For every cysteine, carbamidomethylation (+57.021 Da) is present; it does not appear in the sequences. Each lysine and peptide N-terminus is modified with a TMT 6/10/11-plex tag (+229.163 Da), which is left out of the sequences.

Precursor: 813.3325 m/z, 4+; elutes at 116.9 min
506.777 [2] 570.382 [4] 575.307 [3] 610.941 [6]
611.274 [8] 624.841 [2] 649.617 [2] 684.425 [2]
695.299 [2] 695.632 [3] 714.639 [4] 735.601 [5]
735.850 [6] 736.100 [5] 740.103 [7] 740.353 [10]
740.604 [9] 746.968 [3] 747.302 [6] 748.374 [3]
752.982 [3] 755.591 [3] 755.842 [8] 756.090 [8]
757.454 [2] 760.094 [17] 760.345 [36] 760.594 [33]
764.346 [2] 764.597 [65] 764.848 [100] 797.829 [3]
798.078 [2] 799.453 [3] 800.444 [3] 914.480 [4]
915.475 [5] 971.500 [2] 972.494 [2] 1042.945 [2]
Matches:
1. NILNDDGS(ph)S(ph)DGNDT(ph)DVHSMFDRK (80%)
Annotation: 506.777 y(6)++ | 575.307 y(7)++ | 624.841 y(8)++ | 610.941 y(13)+++ | 570.382 b(3)+ | 684.425 b(4)+ | 799.453 b(5)+ | 914.480 b(6)+ | 971.500 b(7)+ | 764.346 y(10)-NH3++ | 611.274 y(13)+++ isotope

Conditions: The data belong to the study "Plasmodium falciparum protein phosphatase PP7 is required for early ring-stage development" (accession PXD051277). Species: Plasmodium falciparum 3D7. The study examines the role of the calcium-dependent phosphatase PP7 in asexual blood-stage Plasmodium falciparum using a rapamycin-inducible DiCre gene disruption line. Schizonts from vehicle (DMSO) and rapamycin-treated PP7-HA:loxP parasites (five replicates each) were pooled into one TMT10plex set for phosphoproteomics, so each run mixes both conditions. Recorded for this sample: strain: 3D7 DiCre PP7-HA:loxP; material: schizonts (saponin-lysed parasite pellet); medium: RPMI 1640 with Albumax II in human erythrocytes; extract: SMOAC phosphopeptide enrichment, basic reversed-phase fractionation; tmt channels: vehicle (DMSO) vs rapamycin-induced PP7 disruption, 5 each; fraction: fraction 4. Proteins were digested with trypsin. Setup: Orbitrap Eclipse, CID.